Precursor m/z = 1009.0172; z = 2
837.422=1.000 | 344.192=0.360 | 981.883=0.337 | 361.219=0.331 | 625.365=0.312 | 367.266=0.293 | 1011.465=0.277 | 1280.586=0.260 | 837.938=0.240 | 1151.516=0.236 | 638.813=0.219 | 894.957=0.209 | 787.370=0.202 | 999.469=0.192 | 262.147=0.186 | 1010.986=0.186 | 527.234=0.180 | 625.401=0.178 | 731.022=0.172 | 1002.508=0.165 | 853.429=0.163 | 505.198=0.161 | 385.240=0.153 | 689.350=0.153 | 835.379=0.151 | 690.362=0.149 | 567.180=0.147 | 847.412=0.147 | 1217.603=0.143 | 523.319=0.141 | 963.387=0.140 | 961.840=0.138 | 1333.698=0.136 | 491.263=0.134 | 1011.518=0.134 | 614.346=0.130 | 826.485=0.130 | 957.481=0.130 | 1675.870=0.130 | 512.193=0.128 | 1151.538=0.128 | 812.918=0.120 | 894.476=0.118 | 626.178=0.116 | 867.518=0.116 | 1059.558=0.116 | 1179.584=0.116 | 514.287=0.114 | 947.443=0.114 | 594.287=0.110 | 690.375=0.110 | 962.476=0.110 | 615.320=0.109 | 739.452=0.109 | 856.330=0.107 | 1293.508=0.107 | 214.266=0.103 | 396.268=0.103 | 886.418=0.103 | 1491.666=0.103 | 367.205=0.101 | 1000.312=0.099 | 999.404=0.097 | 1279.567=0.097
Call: MVIPALIQSDSGDSIEVSR [90%]
Mass error: +0.0 ppm | Cleavages seen: 7 of 18 | Source protein: HEAT repeat-containing protein 1 (HEATR1, Q9H583) | Position in protein: 1352-1370 | Organism: Homo sapiens | Residues the ladder does not order: M1-I3, P4-L6, S9-D13, S14-E16, S18-R19
Fragment ions: y2 262.147, y3-NH3 344.192, y3 361.219, PALIQ internal 523.319, b6 625.365, y6 690.375, y16++ 837.422, y11 1151.516, y12 1279.567

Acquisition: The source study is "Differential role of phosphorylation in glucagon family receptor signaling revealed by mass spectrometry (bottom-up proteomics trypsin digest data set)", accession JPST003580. organism=Homo sapiens. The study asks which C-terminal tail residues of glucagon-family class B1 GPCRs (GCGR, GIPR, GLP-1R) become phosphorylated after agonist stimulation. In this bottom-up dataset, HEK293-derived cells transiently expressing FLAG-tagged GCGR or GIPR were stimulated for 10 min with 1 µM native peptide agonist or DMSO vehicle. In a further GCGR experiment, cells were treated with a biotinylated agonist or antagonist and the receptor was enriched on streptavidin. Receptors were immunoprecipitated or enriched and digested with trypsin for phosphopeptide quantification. The sample: strain: FreeStyle 293-F; material: cells; treatment: biotinylated GCGR agonist; dose: 1 µM; time: 10 min. Digest: trypsin.